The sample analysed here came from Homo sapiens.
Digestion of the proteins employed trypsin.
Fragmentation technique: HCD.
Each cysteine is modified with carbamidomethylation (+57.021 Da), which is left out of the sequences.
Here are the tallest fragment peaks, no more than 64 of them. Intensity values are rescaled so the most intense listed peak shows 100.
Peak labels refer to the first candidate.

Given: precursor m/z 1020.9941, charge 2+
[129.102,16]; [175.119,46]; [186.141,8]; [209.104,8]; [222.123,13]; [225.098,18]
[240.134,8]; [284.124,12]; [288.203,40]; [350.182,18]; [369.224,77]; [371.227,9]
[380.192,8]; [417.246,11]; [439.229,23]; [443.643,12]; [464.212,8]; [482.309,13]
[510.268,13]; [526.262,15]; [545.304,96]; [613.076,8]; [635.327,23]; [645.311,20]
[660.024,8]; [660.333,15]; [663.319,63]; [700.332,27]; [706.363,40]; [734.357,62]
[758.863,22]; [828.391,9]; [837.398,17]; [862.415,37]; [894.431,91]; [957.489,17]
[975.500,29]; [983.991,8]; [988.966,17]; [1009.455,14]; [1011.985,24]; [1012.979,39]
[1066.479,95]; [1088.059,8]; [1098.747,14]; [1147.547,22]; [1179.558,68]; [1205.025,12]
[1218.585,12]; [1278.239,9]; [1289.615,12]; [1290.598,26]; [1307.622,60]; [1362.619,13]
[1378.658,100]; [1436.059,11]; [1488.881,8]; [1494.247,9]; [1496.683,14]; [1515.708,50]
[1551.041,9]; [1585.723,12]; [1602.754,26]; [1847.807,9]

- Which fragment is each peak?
  175.119,y(1) +R
288.203,y(2) +I
417.246,y(3) +E
545.304,y(4) +Q
660.333,y(5) +D
894.431,y(7) +AY
1009.455,y(8) +D
1066.479,y(9) +G
1179.558,y(10) +L
1307.622,y(11) +Q
1378.658,y(12) +A
1515.708,y(13) +H
1602.754,y(14) +S
837.398,y(15)^2 +A
240.134,b(2) +[Gln->pyro-Glu]-QK
439.229,b(4) +QA
526.262,b(5) +S
663.319,b(6) +H
734.357,b(7) +A
862.415,b(8) +Q
975.500,b(9) +L
1147.547,b(11) +GD
1218.585,b(12) +A
1496.683,b(14) +YD
1289.615,y(11)-H2O
1290.598,y(11)-NH3
1585.723,y(14)-NH3
828.391,y(15)-H2O^2
222.123,b(2)-H2O
350.182,b(3)-H2O
645.311,b(6)-H2O
957.489,b(9)-H2O
635.327,a(6)
706.363,a(7)
1011.985,prec-H2O^2
209.104,HA internal
225.098,SH internal

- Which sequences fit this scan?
  [Gln->pyro-Glu]-QKQASHAQLGDAYDQEIR
ID confidence: near certain
Also possible: none in contention

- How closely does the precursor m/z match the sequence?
  The error is +3.7 ppm, given a calculated m/z of 1020.9903.